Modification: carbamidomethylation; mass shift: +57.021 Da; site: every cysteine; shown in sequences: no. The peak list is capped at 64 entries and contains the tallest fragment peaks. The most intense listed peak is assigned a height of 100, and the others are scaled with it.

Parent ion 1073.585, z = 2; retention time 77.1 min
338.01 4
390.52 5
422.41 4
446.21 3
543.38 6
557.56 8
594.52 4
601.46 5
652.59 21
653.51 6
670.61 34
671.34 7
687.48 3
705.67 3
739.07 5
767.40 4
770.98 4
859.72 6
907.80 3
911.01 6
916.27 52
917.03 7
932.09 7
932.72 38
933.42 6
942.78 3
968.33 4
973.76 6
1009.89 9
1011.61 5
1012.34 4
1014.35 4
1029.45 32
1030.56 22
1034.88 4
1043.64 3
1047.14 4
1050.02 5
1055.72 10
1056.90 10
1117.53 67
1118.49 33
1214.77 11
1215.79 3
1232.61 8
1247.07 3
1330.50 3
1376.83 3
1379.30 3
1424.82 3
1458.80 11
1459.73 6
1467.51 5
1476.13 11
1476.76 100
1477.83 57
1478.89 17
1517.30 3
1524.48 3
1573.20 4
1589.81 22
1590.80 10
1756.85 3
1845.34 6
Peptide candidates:
#1 VTDLKLPFDGQPIQGFSGVK (0.99)
Chemical formula: C99H156N24O29 | Calculated monoisotopic mass: 2145.1470 Da | Backbone bonds with an ion: 12 of 19 | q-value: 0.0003 | Taxon: Rhizobium leguminosarum
Fragment matches:
338.01 4 n/a
390.52 5 n/a
422.41 4 n/a
446.21 3 n/a
543.38 6 n/a
557.56 8 b5
594.52 4 y6
601.46 5 n/a
652.59 21 b6-18
653.51 6 n/a
670.61 34 b6
671.34 7 n/a
687.48 3 n/a
705.67 3 n/a
739.07 5 y14(2+)
767.40 4 b7
770.98 4 n/a
859.72 6 y16(2+)
907.80 3 n/a
911.01 6 n/a
916.27 52 y17(2+)
917.03 7 n/a
932.09 7 n/a
932.72 38 y9
933.42 6 n/a
942.78 3 n/a
968.33 4 n/a
973.76 6 y18(2+)
1009.89 9 n/a
1011.61 5 b9-18
1012.34 4 b9-17
1014.35 4 n/a
1029.45 32 b9
1030.56 22 b9 13C
1034.88 4 n/a
1043.64 3 y10-17
1047.14 4 n/a
1050.02 5 n/a
1055.72 10 n/a
1056.90 10 n/a
1117.53 67 y11
1118.49 33 y11 13C
1214.77 11 b11
1215.79 3 b11 13C
1232.61 8 y12
1247.07 3 n/a
1330.50 3 n/a
1376.83 3 n/a
1379.30 3 n/a
1424.82 3 b13
1458.80 11 y14-18
1459.73 6 n/a
1467.51 5 n/a
1476.13 11 n/a
1476.76 100 y14
1477.83 57 y14 13C
1478.89 17 n/a
1517.30 3 n/a
1524.48 3 n/a
1573.20 4 n/a
1589.81 22 y15
1590.80 10 y15 13C
1756.85 3 b16
1845.34 6 n/a

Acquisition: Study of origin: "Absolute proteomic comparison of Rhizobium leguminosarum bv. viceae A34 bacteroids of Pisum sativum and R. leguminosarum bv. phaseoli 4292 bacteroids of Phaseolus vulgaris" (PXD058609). Enzymatic digestion was performed using trypsin. Note that the data were acquired on LTQ Orbitrap with CID fragmentation. Fragment tolerance: 0.5 m/z.